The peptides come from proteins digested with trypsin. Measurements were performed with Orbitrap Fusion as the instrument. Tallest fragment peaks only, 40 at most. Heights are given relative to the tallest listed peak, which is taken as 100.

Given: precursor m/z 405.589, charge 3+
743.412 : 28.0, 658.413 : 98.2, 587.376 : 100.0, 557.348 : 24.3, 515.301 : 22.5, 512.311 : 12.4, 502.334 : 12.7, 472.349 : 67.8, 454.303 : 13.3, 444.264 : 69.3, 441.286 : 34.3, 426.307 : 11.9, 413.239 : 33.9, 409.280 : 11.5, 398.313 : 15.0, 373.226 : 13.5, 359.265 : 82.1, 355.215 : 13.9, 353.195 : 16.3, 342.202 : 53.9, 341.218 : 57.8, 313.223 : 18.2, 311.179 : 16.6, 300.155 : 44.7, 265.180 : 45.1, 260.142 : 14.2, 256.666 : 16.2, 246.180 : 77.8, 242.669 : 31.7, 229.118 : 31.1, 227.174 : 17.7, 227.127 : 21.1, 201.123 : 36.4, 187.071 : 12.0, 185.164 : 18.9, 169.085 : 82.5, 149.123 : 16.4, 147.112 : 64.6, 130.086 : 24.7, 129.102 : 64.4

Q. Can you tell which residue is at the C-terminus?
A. K, lysine.

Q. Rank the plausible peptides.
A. MKLAIADILVK
Match probability: 99%

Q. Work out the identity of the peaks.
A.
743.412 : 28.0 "b7", 658.413 : 98.2 "y6", 587.376 : 100.0 "y5", 557.348 : 24.3 "b5", 515.301 : 22.5 "unknown", 512.311 : 12.4 "unknown", 502.334 : 12.7 "unknown", 472.349 : 67.8 "y4", 454.303 : 13.3 "unknown", 444.264 : 69.3 "b4", 441.286 : 34.3 "unknown", 426.307 : 11.9 "internal KLAI", 413.239 : 33.9 "internal IADI", 409.280 : 11.5 "unknown", 398.313 : 15.0 "unknown", 373.226 : 13.5 "b3", 359.265 : 82.1 "y3", 355.215 : 13.9 "b3-H2O", 353.195 : 16.3 "unknown", 342.202 : 53.9 "internal DIL", 341.218 : 57.8 "unknown", 313.223 : 18.2 "internal KLA", 311.179 : 16.6 "unknown", 300.155 : 44.7 "internal IAD", 265.180 : 45.1 "unknown", 260.142 : 14.2 "b2", 256.666 : 16.2 "unknown", 246.180 : 77.8 "y2", 242.669 : 31.7 "unknown", 229.118 : 31.1 "internal DI", 227.174 : 17.7 "internal IL", 227.127 : 21.1 "unknown", 201.123 : 36.4 "internal DI-CO", 187.071 : 12.0 "internal AD", 185.164 : 18.9 "unknown", 169.085 : 82.5 "unknown", 149.123 : 16.4 "unknown", 147.112 : 64.6 "y1", 130.086 : 24.7 "y1-NH3", 129.102 : 64.4 "y1-H2O"

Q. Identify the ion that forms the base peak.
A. mz=587.376; ion=y5; description=the last 5 residues (DILVK), charge 1+